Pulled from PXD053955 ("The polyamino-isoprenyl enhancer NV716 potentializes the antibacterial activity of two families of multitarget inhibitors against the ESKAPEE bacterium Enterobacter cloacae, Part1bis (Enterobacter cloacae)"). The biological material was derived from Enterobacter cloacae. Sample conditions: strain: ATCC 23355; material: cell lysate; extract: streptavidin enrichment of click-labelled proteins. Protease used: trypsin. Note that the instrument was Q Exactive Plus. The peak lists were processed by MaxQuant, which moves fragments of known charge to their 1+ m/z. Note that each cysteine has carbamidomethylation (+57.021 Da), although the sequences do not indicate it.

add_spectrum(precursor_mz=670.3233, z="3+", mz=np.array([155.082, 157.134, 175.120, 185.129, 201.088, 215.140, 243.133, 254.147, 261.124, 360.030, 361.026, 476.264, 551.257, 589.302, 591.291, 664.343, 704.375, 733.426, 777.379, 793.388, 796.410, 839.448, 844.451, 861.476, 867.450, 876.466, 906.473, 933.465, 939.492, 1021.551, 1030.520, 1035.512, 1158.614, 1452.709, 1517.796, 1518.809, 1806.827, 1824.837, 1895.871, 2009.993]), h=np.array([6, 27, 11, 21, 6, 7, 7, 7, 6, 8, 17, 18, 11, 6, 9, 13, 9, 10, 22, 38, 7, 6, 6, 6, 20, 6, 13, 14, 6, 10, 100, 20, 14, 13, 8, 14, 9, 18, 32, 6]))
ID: IAQEDCRN(+0.98)GFLLDGFPR
Confidence: 85%
Runners-up: anything else (15%)
Calculated mass: 2007.9473 Da; Share of listed intensity explained: 30%; Bonds covered: 8 of 16; Protein match: Adenylate kinase (adk, A0A7H8UJV8); Order not shown by the fragments: Q3-D5, C6-N8, G9-L11, G14-P16
Interpreted peaks: [(175.120, "y(1)"), (476.264, "y(4)"), (591.291, "y(5)"), (704.375, "y(6)"), (1021.551, "y(9)"), (1452.709, "y(12)"), (1824.837, "y(15)"), (1895.871, "y(16)"), (185.129, "b(2)"), (1806.827, "y(15)-18"), (157.134, "a(2)")]